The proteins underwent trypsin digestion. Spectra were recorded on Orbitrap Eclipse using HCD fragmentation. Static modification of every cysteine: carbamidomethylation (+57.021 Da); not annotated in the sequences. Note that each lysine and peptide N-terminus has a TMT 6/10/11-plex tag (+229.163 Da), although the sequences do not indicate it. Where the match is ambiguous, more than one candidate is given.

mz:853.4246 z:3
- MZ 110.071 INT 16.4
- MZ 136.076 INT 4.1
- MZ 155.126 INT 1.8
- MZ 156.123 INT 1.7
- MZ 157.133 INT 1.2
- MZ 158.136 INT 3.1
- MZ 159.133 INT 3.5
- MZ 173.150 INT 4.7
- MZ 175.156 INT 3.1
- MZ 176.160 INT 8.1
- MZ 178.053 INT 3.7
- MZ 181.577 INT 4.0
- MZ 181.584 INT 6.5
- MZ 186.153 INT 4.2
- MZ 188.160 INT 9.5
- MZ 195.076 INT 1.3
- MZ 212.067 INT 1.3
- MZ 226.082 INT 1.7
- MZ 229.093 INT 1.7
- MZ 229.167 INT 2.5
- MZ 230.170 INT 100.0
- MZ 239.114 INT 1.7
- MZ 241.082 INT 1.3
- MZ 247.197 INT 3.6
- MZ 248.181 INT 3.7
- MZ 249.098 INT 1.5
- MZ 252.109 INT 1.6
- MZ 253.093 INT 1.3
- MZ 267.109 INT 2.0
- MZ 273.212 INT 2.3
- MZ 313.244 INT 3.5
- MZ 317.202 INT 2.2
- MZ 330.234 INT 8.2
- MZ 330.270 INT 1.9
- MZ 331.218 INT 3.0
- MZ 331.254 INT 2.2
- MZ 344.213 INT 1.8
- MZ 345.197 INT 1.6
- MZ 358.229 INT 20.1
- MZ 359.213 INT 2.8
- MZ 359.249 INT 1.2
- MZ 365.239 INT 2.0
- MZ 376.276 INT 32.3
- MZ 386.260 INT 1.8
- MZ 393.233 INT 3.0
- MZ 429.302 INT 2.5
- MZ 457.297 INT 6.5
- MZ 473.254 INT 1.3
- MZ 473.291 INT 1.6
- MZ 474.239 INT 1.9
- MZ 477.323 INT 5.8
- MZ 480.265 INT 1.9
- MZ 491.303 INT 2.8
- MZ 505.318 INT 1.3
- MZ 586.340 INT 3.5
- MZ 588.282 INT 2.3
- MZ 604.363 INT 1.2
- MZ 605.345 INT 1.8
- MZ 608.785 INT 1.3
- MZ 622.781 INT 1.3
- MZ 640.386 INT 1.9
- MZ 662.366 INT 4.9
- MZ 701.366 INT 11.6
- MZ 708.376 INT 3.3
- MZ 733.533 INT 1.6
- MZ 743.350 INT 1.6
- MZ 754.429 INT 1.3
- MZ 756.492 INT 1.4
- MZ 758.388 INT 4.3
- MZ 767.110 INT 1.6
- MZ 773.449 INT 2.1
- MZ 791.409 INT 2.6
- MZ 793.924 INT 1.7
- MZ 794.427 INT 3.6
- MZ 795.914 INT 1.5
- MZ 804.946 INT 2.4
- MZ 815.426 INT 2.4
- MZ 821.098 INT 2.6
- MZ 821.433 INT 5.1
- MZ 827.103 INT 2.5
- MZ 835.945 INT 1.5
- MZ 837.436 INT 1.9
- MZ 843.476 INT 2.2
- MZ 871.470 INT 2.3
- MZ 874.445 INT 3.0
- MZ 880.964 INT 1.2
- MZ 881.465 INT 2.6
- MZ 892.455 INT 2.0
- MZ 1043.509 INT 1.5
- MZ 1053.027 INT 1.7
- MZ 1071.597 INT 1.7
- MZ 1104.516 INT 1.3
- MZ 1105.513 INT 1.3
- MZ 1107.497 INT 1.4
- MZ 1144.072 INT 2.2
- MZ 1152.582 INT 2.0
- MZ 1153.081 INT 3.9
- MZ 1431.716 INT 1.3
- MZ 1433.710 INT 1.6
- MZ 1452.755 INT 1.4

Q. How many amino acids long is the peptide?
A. 16 residues.

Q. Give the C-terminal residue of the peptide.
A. The residue is lysine (K).

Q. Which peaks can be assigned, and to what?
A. y1 (376.276) | y2 (491.303) | y3 (605.345) | y4 (662.366) | y5 (791.409) | b1 (358.229) | b2 (457.297) | b3 (586.340) | b4 (701.366) | b5 (758.388) | b6 (871.470) | b10 2+ (793.924) | y1-NH3 (359.249) | y2-H2O (473.291) | y6-H3PO4 (874.445) | a1 (330.234) | a2 (429.302) | a6 (843.476) | tag ion (230.170)

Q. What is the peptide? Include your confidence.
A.
1. QVEDGIKENDT[+79.9663]EGNDK | 99%

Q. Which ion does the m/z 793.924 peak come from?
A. The peak at m/z 793.924 is assigned to b10 2+, which represents the first 10 residues (QVEDGIKEND), charge 2+.